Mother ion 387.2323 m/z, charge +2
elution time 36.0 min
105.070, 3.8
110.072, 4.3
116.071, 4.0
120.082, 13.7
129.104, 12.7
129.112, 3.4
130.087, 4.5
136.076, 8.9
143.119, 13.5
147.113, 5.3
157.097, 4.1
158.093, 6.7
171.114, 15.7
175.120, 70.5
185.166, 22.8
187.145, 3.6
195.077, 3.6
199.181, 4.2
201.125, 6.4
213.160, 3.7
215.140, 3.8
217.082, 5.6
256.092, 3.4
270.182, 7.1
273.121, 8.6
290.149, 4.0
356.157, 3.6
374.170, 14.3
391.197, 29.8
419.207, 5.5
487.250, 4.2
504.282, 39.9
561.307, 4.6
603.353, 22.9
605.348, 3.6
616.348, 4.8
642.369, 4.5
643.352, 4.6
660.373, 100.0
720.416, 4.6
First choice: IGVITN[+0.9840]R
Match probability: 99%
PTMs: deamidation on N6
Chemical formula: C33H60N10O11
Backbone bonds with an ion: 6 of 6
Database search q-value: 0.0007
Protein match: Small ribosomal subunit protein eS4, X isoform (RPS4X, P62701)
Position in protein: 192-198
Species: Homo sapiens
Peak assignments: 129.104 -> internal-GV-CO; 143.119 -> a2; 157.097 -> internal-GV; 158.093 -> y1-NH3; 171.114 -> b2; 175.120 -> y1; 185.166 -> internal-VI-CO; 187.145 -> internal-IT-CO; 213.160 -> internal-VI; 215.140 -> internal-IT; 217.082 -> internal-TN[+0.9840]; 270.182 -> b3; 273.121 -> y2-NH3; 290.149 -> y2; 374.170 -> y3-NH3; 391.197 -> y3; 487.250 -> y4-NH3; 504.282 -> y4; 603.353 -> y5; 642.369 -> y6-H2O; 643.352 -> y6-NH3; 660.373 -> y6

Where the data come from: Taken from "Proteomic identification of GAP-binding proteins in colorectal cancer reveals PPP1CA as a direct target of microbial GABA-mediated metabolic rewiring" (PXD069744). In terms of species, the sample is from Homo sapiens. Conditions of this sample: strain: RKO; material: cell lysate; health: colorectal cancer; treatment: glyceraldehyde 3-phosphate. For digestion, trypsin was used. MS instrument: Orbitrap Fusion Lumos | fragmentation: HCD.